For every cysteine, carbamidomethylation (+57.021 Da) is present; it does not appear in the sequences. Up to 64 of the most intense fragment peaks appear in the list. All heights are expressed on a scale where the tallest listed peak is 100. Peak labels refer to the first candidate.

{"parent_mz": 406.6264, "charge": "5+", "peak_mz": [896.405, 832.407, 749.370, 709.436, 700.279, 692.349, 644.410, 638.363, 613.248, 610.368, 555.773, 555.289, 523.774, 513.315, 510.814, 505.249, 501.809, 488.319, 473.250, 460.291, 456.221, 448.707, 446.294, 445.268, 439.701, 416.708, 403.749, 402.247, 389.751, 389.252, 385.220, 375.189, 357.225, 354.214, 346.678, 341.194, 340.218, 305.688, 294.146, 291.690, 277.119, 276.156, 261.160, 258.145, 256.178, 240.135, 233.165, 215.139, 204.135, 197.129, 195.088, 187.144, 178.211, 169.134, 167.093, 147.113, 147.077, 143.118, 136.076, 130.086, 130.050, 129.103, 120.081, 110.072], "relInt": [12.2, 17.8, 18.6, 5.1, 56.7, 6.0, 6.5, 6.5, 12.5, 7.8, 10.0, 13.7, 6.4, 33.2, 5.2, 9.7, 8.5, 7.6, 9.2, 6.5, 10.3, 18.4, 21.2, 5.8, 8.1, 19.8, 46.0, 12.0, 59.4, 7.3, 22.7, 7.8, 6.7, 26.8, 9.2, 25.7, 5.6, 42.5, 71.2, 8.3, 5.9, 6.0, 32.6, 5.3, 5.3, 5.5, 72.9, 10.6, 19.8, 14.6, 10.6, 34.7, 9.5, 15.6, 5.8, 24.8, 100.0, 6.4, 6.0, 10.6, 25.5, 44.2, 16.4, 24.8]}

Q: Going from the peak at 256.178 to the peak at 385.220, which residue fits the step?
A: The gap comes to 129.042. The residue that fits is glutamate (E), residue mass 129.043.

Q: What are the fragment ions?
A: 147.11 is y1 +K; 204.14 is y2 +G; 341.19 is y3 +H; 456.22 is y4 +D; 555.29 is y5 +V; 692.35 is y6 +H; 346.68 is y6++; 749.37 is y7 +G; 375.19 is y7++; 896.41 is y8 +M[Oxidation]; 448.71 is y8++; 505.25 is y9++ +I; 555.77 is y10++ +T; 256.18 is b2 +RV; 385.22 is b3 +E; 513.32 is b4 +K; 610.37 is b5 +P; 305.69 is b5++; 354.21 is b6++ +P; 403.75 is b7++ +V; 460.29 is b8++ +I; 510.81 is b9++ +T; 129.10 is y1-H2O; 130.09 is y1-NH3; 832.41 is y8-CH4SO; 416.71 is y8-CH4SO++; 439.70 is y8-H2O++; 473.25 is y9-CH4SO++; 523.77 is y10-CH4SO++; 120.08 is b2-NH3++; 501.81 is b9-H2O++; 357.23 is a3; 110.07 is imm(H)

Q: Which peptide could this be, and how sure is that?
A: RVEKPPVITIM[Oxidation]GHVDHGK
Chance of being right: 0.99
Close rivals: none close

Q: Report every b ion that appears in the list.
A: b2, b3, b4, b5, b6, b7, b8 and b9.